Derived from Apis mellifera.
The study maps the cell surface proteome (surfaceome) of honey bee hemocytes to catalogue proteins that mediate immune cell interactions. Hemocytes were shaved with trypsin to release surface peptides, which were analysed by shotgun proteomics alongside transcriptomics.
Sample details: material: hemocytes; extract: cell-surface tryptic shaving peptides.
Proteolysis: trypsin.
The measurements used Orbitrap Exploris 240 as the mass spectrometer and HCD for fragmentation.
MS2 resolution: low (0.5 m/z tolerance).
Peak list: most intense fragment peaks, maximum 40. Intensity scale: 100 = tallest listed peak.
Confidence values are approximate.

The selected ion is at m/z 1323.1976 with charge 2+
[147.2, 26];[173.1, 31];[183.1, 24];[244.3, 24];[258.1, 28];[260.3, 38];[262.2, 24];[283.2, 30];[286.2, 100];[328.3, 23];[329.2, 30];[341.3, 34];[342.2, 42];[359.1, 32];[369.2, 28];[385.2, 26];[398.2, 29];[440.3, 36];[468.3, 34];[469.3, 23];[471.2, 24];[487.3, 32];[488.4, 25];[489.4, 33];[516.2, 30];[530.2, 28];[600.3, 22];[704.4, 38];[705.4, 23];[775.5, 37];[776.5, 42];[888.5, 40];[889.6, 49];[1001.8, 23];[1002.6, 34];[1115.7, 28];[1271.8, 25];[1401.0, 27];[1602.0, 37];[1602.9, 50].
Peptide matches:
1. DGLVTAGSSSGISDGAGVIILASEEVIK (90%)
Modifications: none
Calculated mass: 2644.3807 Da
Precursor error: -0.0 ppm
Cleavages seen: 11 of 27
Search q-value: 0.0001
Source protein: 3-ketoacyl-CoA thiolase, mitochondrial (408291, A0A7M7R2I6)
Residues: 244-271
Taxon: Apis mellifera
Order not shown by the fragments: D1-G2, T5-I19, S23-E24
Explained peaks:
[147.2, 26] y1;[173.1, 31] b2;[183.1, 24] ?;[244.3, 24] ?;[258.1, 28] a3;[260.3, 38] y2;[262.2, 24] ?;[283.2, 30] ?;[286.2, 100] b3;[328.3, 23] ?;[329.2, 30] ?;[341.3, 34] y3-H2O;[342.2, 42] ?;[359.1, 32] y3;[369.2, 28] ?;[385.2, 26] b4;[398.2, 29] ?;[440.3, 36] ?;[468.3, 34] b5-H2O;[469.3, 23] ?;[471.2, 24] y4-NH3;[487.3, 32] ?;[488.4, 25] y4;[489.4, 33] ?;[516.2, 30] ?;[530.2, 28] ?;[600.3, 22] y5-NH3;[704.4, 38] y6;[705.4, 23] y6 iso1;[775.5, 37] y7;[776.5, 42] ?;[888.5, 40] y8;[889.6, 49] ?;[1001.8, 23] y9;[1002.6, 34] ?;[1115.7, 28] ?;[1271.8, 25] ?;[1401.0, 27] ?;[1602.0, 37] ?;[1602.9, 50] ?.